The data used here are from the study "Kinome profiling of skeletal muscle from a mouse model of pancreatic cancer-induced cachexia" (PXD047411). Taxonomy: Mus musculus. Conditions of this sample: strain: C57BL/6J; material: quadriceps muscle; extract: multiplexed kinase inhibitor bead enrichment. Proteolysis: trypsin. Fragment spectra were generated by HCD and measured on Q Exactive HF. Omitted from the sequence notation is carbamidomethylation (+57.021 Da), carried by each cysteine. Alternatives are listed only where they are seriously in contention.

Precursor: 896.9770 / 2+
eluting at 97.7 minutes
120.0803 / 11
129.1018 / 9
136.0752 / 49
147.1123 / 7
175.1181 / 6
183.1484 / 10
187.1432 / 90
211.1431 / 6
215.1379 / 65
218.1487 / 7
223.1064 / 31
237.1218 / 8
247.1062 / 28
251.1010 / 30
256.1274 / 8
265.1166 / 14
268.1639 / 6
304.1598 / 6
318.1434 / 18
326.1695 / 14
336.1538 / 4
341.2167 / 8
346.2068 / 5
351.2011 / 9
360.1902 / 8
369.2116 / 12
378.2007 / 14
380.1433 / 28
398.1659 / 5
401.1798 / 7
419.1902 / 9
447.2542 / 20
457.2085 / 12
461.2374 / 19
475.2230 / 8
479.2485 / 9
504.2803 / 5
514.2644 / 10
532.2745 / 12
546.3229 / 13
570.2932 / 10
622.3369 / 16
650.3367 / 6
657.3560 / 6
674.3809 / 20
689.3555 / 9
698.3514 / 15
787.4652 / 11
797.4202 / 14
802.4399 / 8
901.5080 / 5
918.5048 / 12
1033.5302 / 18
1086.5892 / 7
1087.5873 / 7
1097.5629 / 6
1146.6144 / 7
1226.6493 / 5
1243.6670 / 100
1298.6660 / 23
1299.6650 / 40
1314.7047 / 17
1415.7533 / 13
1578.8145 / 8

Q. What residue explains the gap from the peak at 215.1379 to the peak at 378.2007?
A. Measured gap 163.0628 versus residue mass 163.0633: a match to tyrosine (Y).

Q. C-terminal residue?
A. Lysine (K).

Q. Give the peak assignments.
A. {"y1-H2O": 129.1018, "Y immonium": 136.0752, "y1": 147.1123, "internal PL-CO": 183.1484, "a2": 187.1432, "internal PL": 211.1431, "b2": 215.1379, "y2": 218.1487, "internal YT-CO": 237.1218, "internal YT-H2O": 247.1062, "internal YT": 265.1166, "internal YTA-H2O": 318.1434, "internal PLD": 326.1695, "internal YTA": 336.1538, "internal IQV": 341.2167, "y3": 346.2068, "b3-H2O": 360.1902, "b3": 378.2007, "y4": 447.2542, "internal PLDM": 457.2085, "b4-H2O": 461.2374, "b4": 479.2485, "b5-H2O": 532.2745, "y5": 546.3229, "internal PLDMI": 570.2932, "y11(2+)": 622.3369, "y6-NH3": 657.3560, "y6": 674.3809, "internal PLDMIQ": 698.3514, "y7": 787.4652, "y8": 918.5048, "y9": 1033.5302, "y10": 1146.6144, "y11-NH3": 1226.6493, "y11": 1243.6670, "y12": 1314.7047, "y13": 1415.7533, "y14": 1578.8145}

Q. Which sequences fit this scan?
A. TIYTAPLDMIQVTQAK - 99%

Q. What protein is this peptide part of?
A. Nebulin (Neb, A0A571BF58), residues 886 to 901.

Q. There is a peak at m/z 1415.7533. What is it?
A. The identity of the m/z 1415.7533 peak is y13: the last 13 residues (TAPLDMIQVTQAK), charge 1+.

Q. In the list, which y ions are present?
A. y1, y2, y3, y4, y5, y6, y7, y8, y9, y10, y11, y12, y13 and y14.